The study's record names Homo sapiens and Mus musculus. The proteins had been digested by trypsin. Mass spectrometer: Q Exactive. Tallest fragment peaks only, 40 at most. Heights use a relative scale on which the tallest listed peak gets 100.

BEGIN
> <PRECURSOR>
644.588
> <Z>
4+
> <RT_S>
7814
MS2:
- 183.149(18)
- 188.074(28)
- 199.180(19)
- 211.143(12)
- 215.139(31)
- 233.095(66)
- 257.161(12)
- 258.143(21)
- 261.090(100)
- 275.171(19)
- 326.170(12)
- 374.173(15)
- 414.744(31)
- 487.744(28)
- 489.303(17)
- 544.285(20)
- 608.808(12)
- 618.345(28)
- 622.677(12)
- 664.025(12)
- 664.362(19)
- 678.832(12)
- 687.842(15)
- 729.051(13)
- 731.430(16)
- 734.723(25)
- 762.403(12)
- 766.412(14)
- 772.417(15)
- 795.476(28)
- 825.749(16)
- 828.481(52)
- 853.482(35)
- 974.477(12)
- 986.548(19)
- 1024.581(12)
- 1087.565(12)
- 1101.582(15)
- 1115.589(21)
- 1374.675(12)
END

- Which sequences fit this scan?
  MELPDYRQWKIEGTPLETIQK (99%)

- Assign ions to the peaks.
  261.090  b2
233.095  a2
828.481  y7
414.744  y7(2+)
215.139  internal-TI
618.345  y5
734.723  y18(3+)
1115.589  y10
258.143  y2-NH3
275.171  y2
986.548  y9
664.362  y16(3+) iso1
183.149  internal-LP-CO
489.303  y4
731.430  y6
374.173  b3
772.417  y19(3+)
1101.582  y18(2+)
211.143  internal-LP
257.161  y2-H2O
664.025  y16(3+)
326.170  internal-LPD

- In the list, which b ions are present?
  b2 and b3.

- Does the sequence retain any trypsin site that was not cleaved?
  2 left uncut: after R7 and K10.

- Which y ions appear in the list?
  y2, y4, y5, y6, y7, y9, y10, y16, y18 and y19.